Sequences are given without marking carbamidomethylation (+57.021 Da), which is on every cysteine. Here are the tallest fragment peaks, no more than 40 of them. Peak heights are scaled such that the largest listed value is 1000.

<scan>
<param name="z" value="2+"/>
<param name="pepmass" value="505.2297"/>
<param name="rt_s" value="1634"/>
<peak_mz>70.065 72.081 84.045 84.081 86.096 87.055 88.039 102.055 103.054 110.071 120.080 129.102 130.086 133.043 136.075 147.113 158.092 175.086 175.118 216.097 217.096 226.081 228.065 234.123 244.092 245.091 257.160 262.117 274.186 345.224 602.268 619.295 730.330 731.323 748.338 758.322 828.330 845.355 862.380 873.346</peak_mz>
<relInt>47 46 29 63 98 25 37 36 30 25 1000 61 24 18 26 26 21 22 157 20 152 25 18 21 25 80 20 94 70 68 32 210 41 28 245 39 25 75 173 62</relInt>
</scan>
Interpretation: FNENCAVR - 99%
Elemental formula: C41H64N14O14S
Mass error: +0.1 ppm
Organism: Mytilus edulis
Order taken from the database: N4-C5
Fragment ions:
- immonium F, 120.080
- y6, 748.338
- y5, 619.295
- y7, 862.380
- y1, 175.118
- b2, 262.117
- b2-NH3, 245.091
- y7-NH3, 845.355
- y2, 274.186
- y3, 345.224
- immonium V, 72.081
- y6-H2O, 730.330
- immonium E, 102.055
- y5-NH3, 602.268
- immonium E-H2O, 84.045
- internal-NE, 244.092
- internal-NE-H2O, 226.081
- immonium N, 87.055
- a2, 234.123
- y1-NH3, 158.092
- y2-NH3, 257.160
- internal-NE-CO, 216.097
- immonium C(cam), 133.043

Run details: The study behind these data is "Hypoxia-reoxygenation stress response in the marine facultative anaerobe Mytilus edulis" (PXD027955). The sample was prepared from Mytilus edulis. Recorded for this sample: material: digestive gland mitochondria; extract: phosphoprotein enrichment; treatment: hypoxia-reoxygenation (10 min anoxia, 15 min reoxygenation). Digestion was done with trypsin. Data acquired on Q Exactive.